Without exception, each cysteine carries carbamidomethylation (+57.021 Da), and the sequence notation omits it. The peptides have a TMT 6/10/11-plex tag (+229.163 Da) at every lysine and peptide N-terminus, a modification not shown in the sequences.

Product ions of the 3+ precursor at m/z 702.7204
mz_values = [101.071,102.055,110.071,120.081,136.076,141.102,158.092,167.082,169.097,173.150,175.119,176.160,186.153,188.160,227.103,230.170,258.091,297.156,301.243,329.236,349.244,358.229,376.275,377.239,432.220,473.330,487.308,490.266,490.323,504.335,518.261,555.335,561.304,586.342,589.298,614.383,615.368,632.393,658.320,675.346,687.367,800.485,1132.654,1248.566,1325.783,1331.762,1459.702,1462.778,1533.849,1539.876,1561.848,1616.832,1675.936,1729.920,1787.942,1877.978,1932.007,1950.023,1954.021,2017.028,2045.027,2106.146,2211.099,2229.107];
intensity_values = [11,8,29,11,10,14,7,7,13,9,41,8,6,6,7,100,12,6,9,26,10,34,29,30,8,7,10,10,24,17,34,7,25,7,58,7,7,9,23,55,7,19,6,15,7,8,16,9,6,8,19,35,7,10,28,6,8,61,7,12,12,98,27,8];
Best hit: FLPEEEKLTEQER
Chance of being right: 99%
Modified residues: only the fixed ones
Molecular formula: C88[13C]8H154N20[15N]2O30
Backbone bonds with an ion: 6 of 12
From protein: KIF-binding protein (KIFBP, Q96EK5)
Observed mass: 2105.139 Da
Peak annotations:
Imm-Q 101.071
Imm-E 102.055
Imm-F 120.081
y1-17 158.092
y1 175.119
whole tag 230.170
a1 349.244
b1 377.239
y3 432.220
b2 490.323
y7 1132.654
b7 1331.762
y11 1616.832
y12 1729.920
p 2106.146

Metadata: Sampled organism(s): Homo sapiens. Sample conditions: material: esophageal biopsy; multiplexed: Barrett's esophagus, paired adjacent normal and non-Barrett's control biopsies. The digestion used trypsin. Acquired on Q Exactive HF-X. Multiply charged fragments may be listed at their singly charged m/z, since the data were charge-deconvoluted.